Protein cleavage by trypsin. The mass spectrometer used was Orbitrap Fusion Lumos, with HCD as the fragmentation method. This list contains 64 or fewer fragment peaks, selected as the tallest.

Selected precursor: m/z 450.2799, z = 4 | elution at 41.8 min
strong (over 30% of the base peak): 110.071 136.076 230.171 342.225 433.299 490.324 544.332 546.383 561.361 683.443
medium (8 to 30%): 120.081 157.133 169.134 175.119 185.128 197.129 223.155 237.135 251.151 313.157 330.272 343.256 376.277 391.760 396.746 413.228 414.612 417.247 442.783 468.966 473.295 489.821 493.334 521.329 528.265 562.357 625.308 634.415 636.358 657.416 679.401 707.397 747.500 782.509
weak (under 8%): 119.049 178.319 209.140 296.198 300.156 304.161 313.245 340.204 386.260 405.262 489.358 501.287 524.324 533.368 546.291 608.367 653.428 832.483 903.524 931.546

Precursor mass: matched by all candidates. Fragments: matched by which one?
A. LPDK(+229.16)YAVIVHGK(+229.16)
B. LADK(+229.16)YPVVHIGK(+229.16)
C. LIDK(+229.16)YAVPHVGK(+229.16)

Answer: B
Looking at matched b and y ions, we get 4 for A, 11 for B and 2 for C.

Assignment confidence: 99%
Matched peaks: 376.277: y1; 433.299: y2; 546.383: y3; 683.443: y4; 342.225: y4²⁺; 782.509: y5; 391.760: y5²⁺; 489.821: y7²⁺; 185.128: b2; 300.156: b3; 657.416: b4; 157.133: a2; 296.198: internal PVV; 544.332: internal ADK(+229.16); 636.358: internal DK(+229.16)Y; 707.397: internal ADK(+229.16)Y; 110.071: Imm-H; 136.076: Imm-Y; 230.171: intact tag